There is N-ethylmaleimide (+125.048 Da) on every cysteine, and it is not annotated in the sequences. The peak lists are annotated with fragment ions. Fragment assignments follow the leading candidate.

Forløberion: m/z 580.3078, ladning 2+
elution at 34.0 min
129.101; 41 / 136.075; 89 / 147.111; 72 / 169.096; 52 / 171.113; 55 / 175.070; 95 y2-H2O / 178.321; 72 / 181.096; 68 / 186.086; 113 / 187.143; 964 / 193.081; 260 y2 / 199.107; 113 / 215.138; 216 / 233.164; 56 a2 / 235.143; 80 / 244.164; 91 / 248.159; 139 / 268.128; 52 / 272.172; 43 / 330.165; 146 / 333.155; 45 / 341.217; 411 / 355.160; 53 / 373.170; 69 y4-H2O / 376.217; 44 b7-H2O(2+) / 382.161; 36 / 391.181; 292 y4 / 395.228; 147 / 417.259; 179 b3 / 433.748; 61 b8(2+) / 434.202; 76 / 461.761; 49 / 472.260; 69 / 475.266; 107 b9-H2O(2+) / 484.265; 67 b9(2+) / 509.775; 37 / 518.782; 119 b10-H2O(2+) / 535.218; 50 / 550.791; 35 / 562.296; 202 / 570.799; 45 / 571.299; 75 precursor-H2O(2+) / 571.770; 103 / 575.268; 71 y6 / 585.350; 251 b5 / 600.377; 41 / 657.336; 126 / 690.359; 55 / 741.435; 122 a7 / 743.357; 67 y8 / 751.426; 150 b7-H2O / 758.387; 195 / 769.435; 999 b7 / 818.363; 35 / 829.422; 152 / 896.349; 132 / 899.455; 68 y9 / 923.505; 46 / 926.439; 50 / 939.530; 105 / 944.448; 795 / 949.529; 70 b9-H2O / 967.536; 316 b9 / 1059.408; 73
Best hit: IFRPAPSPTSS - very strong, 99%
Modifications: none
Chemical formula: C52H82N14O16
Precursor neutral mass: 1158.601 Da

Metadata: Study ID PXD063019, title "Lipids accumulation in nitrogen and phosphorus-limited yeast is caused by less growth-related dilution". Species in the dataset: Yarrowia lipolytica and Rhodotorula toruloides. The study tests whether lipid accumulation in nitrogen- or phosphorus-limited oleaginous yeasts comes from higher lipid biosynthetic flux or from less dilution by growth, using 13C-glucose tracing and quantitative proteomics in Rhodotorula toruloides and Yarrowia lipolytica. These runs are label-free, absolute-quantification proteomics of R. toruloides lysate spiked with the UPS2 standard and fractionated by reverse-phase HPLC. Experimental condition: strain: IFO0880; material: cells; method: label-free data-dependent acquisition, Orbitrap Fusion Lumos. Digest: trypsin. The fragmentation method was HCD.